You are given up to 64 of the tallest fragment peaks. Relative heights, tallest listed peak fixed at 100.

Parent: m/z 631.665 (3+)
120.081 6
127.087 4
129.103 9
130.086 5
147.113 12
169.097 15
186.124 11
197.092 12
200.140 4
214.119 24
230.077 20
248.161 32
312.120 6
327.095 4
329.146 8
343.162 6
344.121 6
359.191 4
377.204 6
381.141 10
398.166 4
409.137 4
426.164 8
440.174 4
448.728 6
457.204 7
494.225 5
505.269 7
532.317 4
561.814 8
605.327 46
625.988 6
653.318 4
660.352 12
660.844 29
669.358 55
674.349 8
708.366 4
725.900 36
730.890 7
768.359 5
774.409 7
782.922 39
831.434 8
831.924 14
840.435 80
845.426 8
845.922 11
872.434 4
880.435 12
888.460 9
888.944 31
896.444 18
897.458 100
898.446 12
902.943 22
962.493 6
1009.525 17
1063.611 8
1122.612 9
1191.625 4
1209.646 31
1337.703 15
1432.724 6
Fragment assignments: immonium F (120.081), y(1)-H2O (129.103), y(1)-NH3 (130.086), y(1) (147.113), a(2) (186.124), b(2)-NH3 (197.092), b(2) (214.119), internal-ND (230.077), y(2) (248.161), b(3)-NH3 (312.120), b(3) (329.146), internal-DNL (343.162), internal-NDN (344.121), y(3)-H2O (359.191), y(3) (377.204), b(4)-NH3 (426.164), y(7) 2+ (448.728), internal-NDNL (457.204), y(8) 2+ (505.269), y(9) 2+ (561.814), y(10) 2+ (605.327), precursor-NH3 3+ (625.988), y(5) (653.318), y(11)-H2O 2+ (660.352), y(11)-NH3 2+ (660.844), y(11) 2+ (669.358), y(12) 2+ (725.900), y(13)-NH3 2+ (774.409), y(13) 2+ (782.922), y(14)-H2O 2+ (831.434), y(14)-NH3 2+ (831.924), y(14) 2+ (840.435), y(15)-H2O 2+ (888.460), y(15)-NH3 2+ (888.944), y(7) (896.444), y(15) 2+ (897.458), y(8) (1009.525), y(9) (1122.612), y(10)-H2O (1191.625), y(10) (1209.646), y(11) (1337.703)
Potential peptides:
1. VNDNLQSLISRFEETK	0.99
Elemental formula: C81H133N23O29
Intensity explained: 82%
Cleavages seen: 13 of 15
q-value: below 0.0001
Source protein: Chemotaxis methyl-accepting receptor HlyB-like 4HB MCP domain-containing protein (Celly_0932, F0RDL5)
Organism: Cellulophaga lytica
Measured neutral mass: 1891.973 Da
Order not shown by the fragments: S10-R11, F12-E13

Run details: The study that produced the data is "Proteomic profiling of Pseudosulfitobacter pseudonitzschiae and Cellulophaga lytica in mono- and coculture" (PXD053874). Species in the dataset: Cellulophaga lytica and Pseudosulfitobacter pseudonitzschiae. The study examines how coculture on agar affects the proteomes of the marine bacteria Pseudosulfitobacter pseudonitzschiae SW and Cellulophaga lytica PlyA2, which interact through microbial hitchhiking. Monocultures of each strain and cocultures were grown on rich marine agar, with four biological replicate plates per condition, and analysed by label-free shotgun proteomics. Conditions of this sample: material: cells from agar colonies; medium: RMAR agar (1.2% agar). Digestion protease: trypsin. The peptide ions were fragmented by HCD; the mass spectrometer was Orbitrap Exploris 480.